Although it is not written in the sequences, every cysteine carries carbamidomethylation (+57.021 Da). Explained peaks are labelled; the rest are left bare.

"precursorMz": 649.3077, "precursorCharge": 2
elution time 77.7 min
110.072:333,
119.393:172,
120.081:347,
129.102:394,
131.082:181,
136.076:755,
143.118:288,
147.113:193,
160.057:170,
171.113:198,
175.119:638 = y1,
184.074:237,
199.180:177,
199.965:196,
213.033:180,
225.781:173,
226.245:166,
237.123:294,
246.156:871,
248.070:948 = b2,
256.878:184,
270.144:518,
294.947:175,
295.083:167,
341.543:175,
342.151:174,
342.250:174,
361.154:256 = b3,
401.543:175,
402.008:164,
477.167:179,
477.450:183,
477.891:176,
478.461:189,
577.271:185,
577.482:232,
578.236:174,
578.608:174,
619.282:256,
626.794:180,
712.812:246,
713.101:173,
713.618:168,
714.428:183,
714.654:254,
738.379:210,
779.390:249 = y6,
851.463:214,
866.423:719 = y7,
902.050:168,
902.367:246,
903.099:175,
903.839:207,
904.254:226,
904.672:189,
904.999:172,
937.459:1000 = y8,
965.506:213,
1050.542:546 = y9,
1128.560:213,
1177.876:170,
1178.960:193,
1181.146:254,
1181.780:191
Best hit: SCLASCMSLLR
Estimated probability: 99%
Other possibilities: -
Formula: C51H92N16O17S3
Error: +1.5 ppm
Cleavages seen: 5 of 10
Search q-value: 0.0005

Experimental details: The biological material was derived from Phaffia rhodozyma. Sample details: strain: CBS 6938; material: cells; time: 12 h culture; extract: K-ε-GG ubiquitin remnant peptide enrichment. Digestion of the proteins employed trypsin. Fragmentation was carried out by HCD, with Q Exactive HF-X as the instrument.